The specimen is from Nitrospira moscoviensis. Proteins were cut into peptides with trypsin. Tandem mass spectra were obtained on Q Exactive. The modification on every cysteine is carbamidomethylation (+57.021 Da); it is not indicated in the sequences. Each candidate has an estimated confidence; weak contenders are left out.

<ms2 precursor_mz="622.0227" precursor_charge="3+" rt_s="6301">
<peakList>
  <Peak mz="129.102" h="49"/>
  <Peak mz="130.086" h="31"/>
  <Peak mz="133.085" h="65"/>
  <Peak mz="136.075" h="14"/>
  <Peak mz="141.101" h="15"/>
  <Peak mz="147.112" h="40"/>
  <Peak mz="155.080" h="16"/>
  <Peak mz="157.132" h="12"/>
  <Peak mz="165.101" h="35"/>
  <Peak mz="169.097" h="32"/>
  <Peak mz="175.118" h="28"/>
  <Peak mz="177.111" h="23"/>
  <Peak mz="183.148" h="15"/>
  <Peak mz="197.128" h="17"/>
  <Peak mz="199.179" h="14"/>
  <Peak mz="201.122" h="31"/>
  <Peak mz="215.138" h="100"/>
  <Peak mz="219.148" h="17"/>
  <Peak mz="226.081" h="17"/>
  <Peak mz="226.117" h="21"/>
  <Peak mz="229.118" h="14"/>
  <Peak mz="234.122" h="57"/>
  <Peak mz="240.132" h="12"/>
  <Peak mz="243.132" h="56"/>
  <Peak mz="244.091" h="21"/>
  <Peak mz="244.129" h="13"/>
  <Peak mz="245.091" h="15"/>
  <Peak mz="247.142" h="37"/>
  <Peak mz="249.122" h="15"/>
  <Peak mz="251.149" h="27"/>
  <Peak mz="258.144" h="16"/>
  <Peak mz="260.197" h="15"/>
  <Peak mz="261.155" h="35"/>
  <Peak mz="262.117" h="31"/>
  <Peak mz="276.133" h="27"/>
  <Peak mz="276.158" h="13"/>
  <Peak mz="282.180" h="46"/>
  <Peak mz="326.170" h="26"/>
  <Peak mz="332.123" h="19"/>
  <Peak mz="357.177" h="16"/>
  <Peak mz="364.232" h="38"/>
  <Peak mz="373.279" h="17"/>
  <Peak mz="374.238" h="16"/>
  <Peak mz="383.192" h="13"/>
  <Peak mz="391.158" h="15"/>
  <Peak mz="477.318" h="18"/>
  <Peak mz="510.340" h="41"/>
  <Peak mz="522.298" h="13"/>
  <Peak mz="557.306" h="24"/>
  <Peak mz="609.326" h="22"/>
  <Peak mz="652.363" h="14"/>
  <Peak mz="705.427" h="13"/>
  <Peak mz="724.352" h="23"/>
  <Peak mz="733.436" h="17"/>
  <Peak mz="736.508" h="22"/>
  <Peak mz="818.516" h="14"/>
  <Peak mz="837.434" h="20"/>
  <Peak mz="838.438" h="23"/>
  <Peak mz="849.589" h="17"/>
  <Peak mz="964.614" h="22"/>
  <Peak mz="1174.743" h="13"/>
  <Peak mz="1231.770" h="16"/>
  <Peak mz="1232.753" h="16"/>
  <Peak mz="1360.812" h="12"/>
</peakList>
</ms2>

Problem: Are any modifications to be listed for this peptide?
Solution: No, none to report.

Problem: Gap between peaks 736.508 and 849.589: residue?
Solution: The peaks are 113.081 apart, matching leucine or isoleucine (L/I) with residue mass 113.084.

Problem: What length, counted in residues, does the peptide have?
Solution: The peptide has 16 residues.

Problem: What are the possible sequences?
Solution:
  IENFEGPLDLLLHLIK (confidence 0.99)

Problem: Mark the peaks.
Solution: a2 at 215.138, b2 at 243.132, y1-H2O at 129.102, y4 at 510.340, y1 at 147.112, int(LLH) at 364.232, y1-NH3 at 130.086, int(PLD) at 326.170, y6 at 736.508, y8 at 964.614, int(LLLH) at 477.318, y3 at 373.279, y7 at 849.589, y11 at 1231.770, b3 at 357.177, y2 at 260.197, int(ENF) at 391.158, y10 at 1174.743, int(GPLD) at 383.192, y12 at 1360.812

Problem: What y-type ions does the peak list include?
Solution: y1, y2, y3, y4, y6, y7, y8, y10, y11 and y12.